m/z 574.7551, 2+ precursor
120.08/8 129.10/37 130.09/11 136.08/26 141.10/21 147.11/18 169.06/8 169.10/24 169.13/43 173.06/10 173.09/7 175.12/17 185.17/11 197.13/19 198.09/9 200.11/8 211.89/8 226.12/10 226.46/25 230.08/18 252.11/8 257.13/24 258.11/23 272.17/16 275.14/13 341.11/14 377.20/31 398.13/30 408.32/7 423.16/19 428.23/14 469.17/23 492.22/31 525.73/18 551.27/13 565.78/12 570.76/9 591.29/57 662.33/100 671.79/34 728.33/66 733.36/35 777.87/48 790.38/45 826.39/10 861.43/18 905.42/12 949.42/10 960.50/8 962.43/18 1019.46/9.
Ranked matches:
#1 EGGDGAAVDAMR	near certain
PTMs: none
Formula: C44H73N15O19S
Precursor error: +2.5 ppm
Share of listed intensity explained: 40%
Bond coverage: 10 of 11
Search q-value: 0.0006
Measured neutral mass: 1147.496 Da
Residues the ladder does not order: A10-M11
Assigned peaks: b2-H2O = 169.06, y1 = 175.12, GGD internal = 230.08, b4-H2O = 341.11, y3 = 377.20, b5-H2O = 398.13, b6-H2O = 469.17, y4 = 492.22, y5 = 591.29, y6 = 662.33, y7 = 733.36, y8 = 790.38, y9 = 905.42, y10 = 962.43, y11 = 1019.46

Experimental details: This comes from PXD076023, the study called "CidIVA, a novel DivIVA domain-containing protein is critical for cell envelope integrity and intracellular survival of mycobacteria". Conditions of this sample: organism: Mycobacterium smegmatis; material: cell lysate immunoprecipitate; treatment: anti-FLAG pull-down; time: 12 h growth. Enzymatic digestion was performed using trypsin. How were the spectra acquired? On orbitrap, using HCD.